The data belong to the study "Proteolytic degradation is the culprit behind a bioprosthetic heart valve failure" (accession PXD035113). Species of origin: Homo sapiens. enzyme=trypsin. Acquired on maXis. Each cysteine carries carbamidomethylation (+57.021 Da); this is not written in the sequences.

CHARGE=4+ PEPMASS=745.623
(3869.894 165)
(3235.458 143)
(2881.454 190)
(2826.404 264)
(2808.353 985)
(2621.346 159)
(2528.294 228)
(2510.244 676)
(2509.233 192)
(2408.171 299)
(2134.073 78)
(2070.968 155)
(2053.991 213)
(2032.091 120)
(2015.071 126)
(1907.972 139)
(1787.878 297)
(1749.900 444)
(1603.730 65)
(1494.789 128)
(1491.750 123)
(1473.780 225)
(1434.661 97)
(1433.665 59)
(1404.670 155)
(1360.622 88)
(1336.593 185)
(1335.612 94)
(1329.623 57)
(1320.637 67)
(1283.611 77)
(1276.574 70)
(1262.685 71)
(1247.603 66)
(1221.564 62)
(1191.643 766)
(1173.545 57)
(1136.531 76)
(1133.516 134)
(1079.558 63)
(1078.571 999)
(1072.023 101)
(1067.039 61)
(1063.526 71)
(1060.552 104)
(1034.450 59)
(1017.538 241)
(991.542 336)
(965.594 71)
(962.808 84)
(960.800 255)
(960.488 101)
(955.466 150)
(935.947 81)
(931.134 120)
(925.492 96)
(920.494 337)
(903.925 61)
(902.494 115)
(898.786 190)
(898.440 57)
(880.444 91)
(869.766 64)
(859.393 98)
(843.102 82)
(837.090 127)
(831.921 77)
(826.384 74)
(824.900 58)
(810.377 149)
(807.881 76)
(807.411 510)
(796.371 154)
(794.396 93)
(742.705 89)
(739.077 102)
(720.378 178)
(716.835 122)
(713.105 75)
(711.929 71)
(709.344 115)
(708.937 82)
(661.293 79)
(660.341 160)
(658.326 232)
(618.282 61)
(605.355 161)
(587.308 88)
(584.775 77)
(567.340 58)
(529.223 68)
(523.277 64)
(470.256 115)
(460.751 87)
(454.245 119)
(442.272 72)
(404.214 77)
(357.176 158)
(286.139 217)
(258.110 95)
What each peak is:
- y(5), 605.355
- y(6), 720.378
- y(7), 807.411
- y(7) 2+, 404.214
- y(8), 920.494
- y(8) 2+, 460.751
- y(9), 991.542
- y(10), 1078.571
- y(11), 1191.643
- y(12), 1262.685
- y(14), 1473.780
- y(19), 2070.968
- y(24), 2510.244
- y(26) 3+, 898.786
- y(28) 3+, 960.800
- b(3), 286.139
- b(4), 357.176
- b(5), 470.256
- b(16), 1603.730
- b(17) 2+, 859.393
- y(8)-H2O, 902.494
- y(10)-H2O, 1060.552
- y(15)-NH3 2+, 794.396
- y(19)-NH3, 2053.991
- int(ADA), 258.110
Candidate: VADALTN(-17.03)AVAHVDDMPNALSALSDLHAHK [tentative, 45%]; or VADALTNAVAHVDDMPN(-17.03)ALSALSDLHAHK [speculative, 15%]; or something else [tentative, 40%]
Observed mass: 2978.463 Da